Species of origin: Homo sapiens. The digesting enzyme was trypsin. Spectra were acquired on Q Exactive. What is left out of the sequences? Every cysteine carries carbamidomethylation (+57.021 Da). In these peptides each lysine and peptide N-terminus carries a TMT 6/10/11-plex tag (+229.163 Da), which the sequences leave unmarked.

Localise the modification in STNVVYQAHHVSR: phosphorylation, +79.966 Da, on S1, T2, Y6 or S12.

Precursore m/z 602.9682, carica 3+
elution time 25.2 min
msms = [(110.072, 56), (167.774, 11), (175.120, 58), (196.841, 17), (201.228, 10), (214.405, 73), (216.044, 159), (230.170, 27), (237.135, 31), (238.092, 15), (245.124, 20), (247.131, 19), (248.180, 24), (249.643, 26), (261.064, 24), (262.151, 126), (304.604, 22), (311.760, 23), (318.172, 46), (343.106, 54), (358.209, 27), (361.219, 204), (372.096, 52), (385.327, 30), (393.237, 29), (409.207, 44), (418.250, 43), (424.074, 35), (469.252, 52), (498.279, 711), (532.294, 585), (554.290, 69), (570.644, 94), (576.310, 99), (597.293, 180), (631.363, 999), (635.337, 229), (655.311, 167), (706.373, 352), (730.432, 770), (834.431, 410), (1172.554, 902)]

Ion evidence (b3 at 532.294, b4 at 631.363 and b5 at 730.432) fits Y6, not T2. Y6 fits b3 at 532.294, b4 at 631.363 and b5 at 730.432; the alternative, S1, fails to. The assignment to Y6 agrees with y4 at 498.279, y7 at 834.431 and b8 at 1172.554, while the assignment to S12 does not. Modified at Y6: STNVVY[Phospho]QAHHVSR.

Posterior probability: 99%
Identified fragments:
175.120 y1
262.151 y2
361.219 y3
498.279 y4
249.643 y4++
635.337 y5
318.172 y5++
706.373 y6
834.431 y7
418.250 b2
532.294 b3
631.363 b4
730.432 b5
1172.554 b8
655.311 b9++
245.124 y2-NH3
409.207 y7-NH3++
597.293 p-NH3+++
237.135 HV internal
343.106 VY[Phospho] internal
372.096 Y[Phospho]Q internal
110.072 imm(H)
216.044 imm(Y(ph))
230.170 tag ion